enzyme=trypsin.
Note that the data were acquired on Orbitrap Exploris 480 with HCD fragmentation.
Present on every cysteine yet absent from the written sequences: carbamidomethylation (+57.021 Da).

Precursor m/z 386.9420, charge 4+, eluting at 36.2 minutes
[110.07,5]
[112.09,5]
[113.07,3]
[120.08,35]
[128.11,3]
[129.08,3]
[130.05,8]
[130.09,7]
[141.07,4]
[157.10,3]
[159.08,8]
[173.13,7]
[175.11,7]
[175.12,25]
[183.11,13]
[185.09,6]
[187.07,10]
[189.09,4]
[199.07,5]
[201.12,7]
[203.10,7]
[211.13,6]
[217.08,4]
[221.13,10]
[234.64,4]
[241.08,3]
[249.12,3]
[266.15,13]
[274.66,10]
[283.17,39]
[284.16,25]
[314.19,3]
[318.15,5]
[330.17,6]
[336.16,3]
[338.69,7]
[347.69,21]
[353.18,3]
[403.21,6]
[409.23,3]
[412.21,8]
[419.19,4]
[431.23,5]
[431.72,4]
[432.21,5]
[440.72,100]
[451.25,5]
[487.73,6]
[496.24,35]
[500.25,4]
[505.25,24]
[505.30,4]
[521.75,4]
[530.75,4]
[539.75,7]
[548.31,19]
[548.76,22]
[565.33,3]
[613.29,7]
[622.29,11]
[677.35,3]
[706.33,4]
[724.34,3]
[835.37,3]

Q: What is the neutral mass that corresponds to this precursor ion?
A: First m/z − 1.00728, then × 4: 1543.739 Da.

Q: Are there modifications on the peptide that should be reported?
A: No, none.

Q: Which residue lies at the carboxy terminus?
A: Arginine, i.e. R.

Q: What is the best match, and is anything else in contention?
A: VTTFSEGEEPHRR
Estimated probability: 99%

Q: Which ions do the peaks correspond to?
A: [(175.12, "y1 +R"), (234.64, "y3 2+ +HR"), (565.33, "y4 +P"), (283.17, "y4 2+"), (347.69, "y5 2+ +E"), (412.21, "y6 2+ +E"), (440.72, "y7 2+ +G"), (505.25, "y8 2+ +E"), (548.76, "y9 2+ +S"), (622.29, "y10 2+ +F"), (201.12, "b2 +VT"), (314.19, "y2-NH3"), (451.25, "y3-NH3"), (548.31, "y4-NH3"), (274.66, "y4-NH3 2+"), (677.35, "y5-NH3"), (338.69, "y5-H2O 2+"), (403.21, "y6-H2O 2+"), (431.72, "y7-H2O 2+"), (432.21, "y7-NH3 2+"), (496.24, "y8-H2O 2+"), (539.75, "y9-H2O 2+"), (613.29, "y10-H2O 2+"), (183.11, "b2-H2O"), (284.16, "b3-H2O"), (431.23, "b4-H2O"), (173.13, "a2"), (159.08, "internal EG-CO"), (175.11, "internal TT-CO"), (185.09, "internal TT-H2O"), (187.07, "internal EG"), (189.09, "internal SE-CO"), (199.07, "internal SE-H2O"), (203.10, "internal TT"), (217.08, "internal SE"), (221.13, "internal TF-CO"), (249.12, "internal TF"), (318.15, "internal TFS-H2O"), (336.16, "internal TFS"), (110.07, "imm(H)"), (112.09, "imm(R-NH3)"), (120.08, "imm(F)")]

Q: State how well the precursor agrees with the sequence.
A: Error +0.6 ppm vs. calculated m/z 386.9418.

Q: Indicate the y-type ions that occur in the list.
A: y1, y3, y4, y5, y6, y7, y8, y9 and y10.

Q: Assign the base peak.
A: m/z 440.72: y7 2+, the last 7 residues (GEEPHRR), charge 2+.

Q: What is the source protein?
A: RNA-binding protein KhpB (khpB, A0A857DMK8), residues 188 to 200.